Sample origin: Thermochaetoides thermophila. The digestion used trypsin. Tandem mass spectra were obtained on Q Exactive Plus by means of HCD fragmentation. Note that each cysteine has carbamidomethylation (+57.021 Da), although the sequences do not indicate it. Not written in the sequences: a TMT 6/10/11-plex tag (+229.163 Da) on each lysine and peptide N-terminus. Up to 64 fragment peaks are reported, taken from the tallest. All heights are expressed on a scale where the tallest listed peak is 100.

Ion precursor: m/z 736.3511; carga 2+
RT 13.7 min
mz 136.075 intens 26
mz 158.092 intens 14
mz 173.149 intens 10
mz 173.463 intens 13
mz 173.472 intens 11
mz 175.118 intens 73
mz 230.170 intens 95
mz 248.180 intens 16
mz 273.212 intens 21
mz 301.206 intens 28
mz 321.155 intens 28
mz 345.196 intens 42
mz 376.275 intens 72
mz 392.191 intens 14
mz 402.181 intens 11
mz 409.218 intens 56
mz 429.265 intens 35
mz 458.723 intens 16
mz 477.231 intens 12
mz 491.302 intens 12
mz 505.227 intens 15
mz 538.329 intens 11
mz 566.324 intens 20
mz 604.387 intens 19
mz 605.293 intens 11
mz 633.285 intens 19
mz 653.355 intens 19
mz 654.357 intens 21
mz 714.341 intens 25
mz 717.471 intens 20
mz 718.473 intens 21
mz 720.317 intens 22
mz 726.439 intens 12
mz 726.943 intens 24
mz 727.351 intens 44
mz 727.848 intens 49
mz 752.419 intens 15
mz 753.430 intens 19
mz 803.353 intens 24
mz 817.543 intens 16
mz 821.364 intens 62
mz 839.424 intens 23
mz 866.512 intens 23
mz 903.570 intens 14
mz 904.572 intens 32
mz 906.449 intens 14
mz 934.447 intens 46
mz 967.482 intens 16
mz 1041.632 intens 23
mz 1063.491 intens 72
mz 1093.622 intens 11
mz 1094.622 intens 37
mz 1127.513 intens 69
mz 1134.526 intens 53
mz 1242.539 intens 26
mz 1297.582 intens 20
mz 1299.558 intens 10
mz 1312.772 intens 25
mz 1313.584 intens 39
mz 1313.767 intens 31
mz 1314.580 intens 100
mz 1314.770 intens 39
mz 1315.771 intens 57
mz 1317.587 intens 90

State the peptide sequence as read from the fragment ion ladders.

A neutral mass of 1470.688 Da follows from the precursor at m/z 736.3511 with charge 2+.

Starting from water plus a proton (19.018), the y series reads from the C-terminus:
y1 175.118: +156.100 = R
y3 409.218: +234.100 = possibly A + Y, or F + S, or H + P
y(n) 839.424: +430.206 = a gap of unknown composition
y(n) 967.482: +128.058 = Q
y(n) 1127.513: +160.031 = C(+57.02)
From the last y ion to the intact peptide (MH+): 344.18 = D with the terminal +229.16

b series, reading in from the N-terminus, initial value a proton (1.007):
b1 345.196: +344.189 = D with the terminal +229.16
b2 505.227: +160.031 = C(+57.02)
b3 633.285: +128.058 = Q
b4 720.317: +87.032 = S
b5 821.364: +101.047 = T
b6 934.447: +113.083 = L/I
b7 1063.491: +129.044 = E
b8 1134.526: +71.035 = A
b9 1297.582: +163.056 = Y
The gap from the last b ion to the whole peptide (MH+, less water) is 156.10, which corresponds to R

matched_peptide = DCQSTIEAYR; calculated_mass = 1470.698 Da. The steps do not tell L from I, so the letters chosen there are not shown by the ladders.

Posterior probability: 99%
Annotated peaks: {"175.12": "y1", "409.22": "y3", "839.42": "y7", "967.48": "y8", "1127.51": "y9", "345.20": "b1", "505.23": "b2", "633.29": "b3", "720.32": "b4", "821.36": "b5", "934.45": "b6", "1063.49": "b7", "1134.53": "b8", "1297.58": "b9", "158.09": "y1-NH3", "321.16": "y2-NH3", "392.19": "y3-NH3", "803.35": "b5-H2O", "477.23": "a2", "605.29": "a3", "906.45": "a6", "727.35": "precursor-H2O++", "727.85": "precursor-NH3++", "136.08": "imm(Y)", "230.17": "tag ion"}
Further peaks fit a co-eluting peptide: AQHSVILDK, charge 2, m/z 734.95; its peaks: y1 376.28, b2 429.27, y2 491.30, b3 566.32, y3 604.39, b4 653.36, y4 717.47, b5 752.42, y6 903.57, b8 1093.62